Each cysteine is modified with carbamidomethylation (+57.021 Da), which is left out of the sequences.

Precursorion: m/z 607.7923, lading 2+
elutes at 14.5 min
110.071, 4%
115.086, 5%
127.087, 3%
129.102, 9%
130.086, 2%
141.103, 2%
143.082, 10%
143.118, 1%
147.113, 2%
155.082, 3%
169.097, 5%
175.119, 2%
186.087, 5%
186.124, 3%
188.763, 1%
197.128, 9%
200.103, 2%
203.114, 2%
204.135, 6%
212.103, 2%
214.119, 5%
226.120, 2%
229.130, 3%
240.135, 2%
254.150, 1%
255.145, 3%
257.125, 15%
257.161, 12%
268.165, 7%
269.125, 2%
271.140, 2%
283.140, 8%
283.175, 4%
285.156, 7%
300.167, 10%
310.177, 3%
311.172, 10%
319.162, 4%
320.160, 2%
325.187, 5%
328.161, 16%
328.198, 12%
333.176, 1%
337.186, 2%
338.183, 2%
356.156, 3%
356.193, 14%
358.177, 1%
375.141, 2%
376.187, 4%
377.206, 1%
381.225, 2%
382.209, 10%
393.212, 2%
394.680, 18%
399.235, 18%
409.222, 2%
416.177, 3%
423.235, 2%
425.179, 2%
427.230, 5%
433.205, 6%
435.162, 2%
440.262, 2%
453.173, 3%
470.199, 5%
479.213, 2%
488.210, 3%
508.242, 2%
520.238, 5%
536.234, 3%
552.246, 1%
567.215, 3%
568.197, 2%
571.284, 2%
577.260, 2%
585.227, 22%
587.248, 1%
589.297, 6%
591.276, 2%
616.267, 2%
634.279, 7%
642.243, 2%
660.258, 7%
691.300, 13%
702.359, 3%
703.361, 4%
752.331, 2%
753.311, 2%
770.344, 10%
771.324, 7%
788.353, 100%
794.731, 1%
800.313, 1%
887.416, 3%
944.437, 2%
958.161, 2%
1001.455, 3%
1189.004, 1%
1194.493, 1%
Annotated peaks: 147.113 is y1, 204.135 is y2, 319.162 is y3, 433.205 is y4, 520.238 is y5, 577.260 is y6, 634.279 is y7, 691.300 is y8, 788.353 is y9, 394.680 is y9++, 887.416 is y10, 944.437 is y11, 143.082 is b2, 214.119 is b3, 271.140 is b4, 328.161 is b5, 427.230 is b6, 129.102 is y1-H2O, 130.086 is y1-NH3, 416.177 is y4-NH3, 616.267 is y7-H2O, 770.344 is y9-H2O, 771.324 is y9-NH3, 409.222 is b6-H2O, 115.086 is a2, 186.124 is a3, 300.167 is a5, 399.235 is a6, 127.087 is int PG-CO, 155.082 is int PG, 186.087 is int AGG, 197.128 is int VP, 200.103 is int AAG, 212.103 is int PGG, 254.150 is int GVP, 257.125 is int AAGG, 269.125 is int PGGG, 285.156 is int AGGV, 311.172 is int GGVP, 356.156 is int PGGGS, 470.199 is int PGGGSN
Top candidate: AAAGGVPGGGSNN(deam)GK (confident)
Modifications: deamidation on N13; Calculated mass: 1213.5687 Da; Mass error: +1.1 ppm; Share of listed intensity explained: 62%; Backbone bonds with an ion: 13 of 14; Taxon: Homo sapiens; Precursor neutral mass: 1213.570 Da; Order not fixed by the main ion series: none

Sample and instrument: Species: Homo sapiens. Experimental condition: clinical group: histologically normal; time: adult; material: prostate; extract: basic reversed-phase peptide fractionation; method: basic reversed-phase fractionation, LTQ Orbitrap Elite; fraction: 12. Precursor fragmentation: HCD.